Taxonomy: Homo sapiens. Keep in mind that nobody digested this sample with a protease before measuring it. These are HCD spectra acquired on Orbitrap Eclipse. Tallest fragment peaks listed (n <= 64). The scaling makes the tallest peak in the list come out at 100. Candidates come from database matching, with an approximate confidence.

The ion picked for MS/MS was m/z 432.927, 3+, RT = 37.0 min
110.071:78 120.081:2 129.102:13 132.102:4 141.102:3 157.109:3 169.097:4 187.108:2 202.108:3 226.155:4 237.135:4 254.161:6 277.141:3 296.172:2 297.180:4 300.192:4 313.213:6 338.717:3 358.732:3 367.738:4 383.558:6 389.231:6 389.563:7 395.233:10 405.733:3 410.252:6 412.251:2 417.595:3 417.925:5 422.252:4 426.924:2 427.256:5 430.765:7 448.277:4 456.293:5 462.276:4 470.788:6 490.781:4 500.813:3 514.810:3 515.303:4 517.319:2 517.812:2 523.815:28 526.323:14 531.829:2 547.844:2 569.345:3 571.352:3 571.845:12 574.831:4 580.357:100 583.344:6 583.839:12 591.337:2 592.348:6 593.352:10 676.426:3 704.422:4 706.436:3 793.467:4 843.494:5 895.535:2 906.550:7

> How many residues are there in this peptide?
Its length is 11 residues.

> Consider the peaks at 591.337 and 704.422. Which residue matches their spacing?
Peak-to-peak difference 113.085; matches leucine or isoleucine (L/I), residue mass 113.084.

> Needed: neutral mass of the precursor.
1295.759 Da [(m/z − 1.00728) × 3].

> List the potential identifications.
HPRLSLHRPAL (firm, 99%)

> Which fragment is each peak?
immonium H	110.071
y1	132.102
internal PA-CO	141.102
internal PA	169.097
b3-H2O++	187.108
internal PR	254.161
b5++	296.172
y5++	297.180
y3	300.192
precursor-H2O+++	426.924
precursor-NH3+++	427.256
y4	456.293
b8-NH3++	490.781
y9++	531.829
y10-H2O++	571.352
y10-NH3++	571.845
b10-NH3++	574.831
y10++	580.357
b10++	583.344
b5	591.337
y5	593.352
a6	676.426
b6	704.422
y6	706.436
y7	793.467
y8	906.550

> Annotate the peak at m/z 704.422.
m/z 704.422 is labelled b6, which refers to the first 6 residues (HPRLSL), charge 1+.

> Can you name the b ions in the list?
b5, b6 and b10.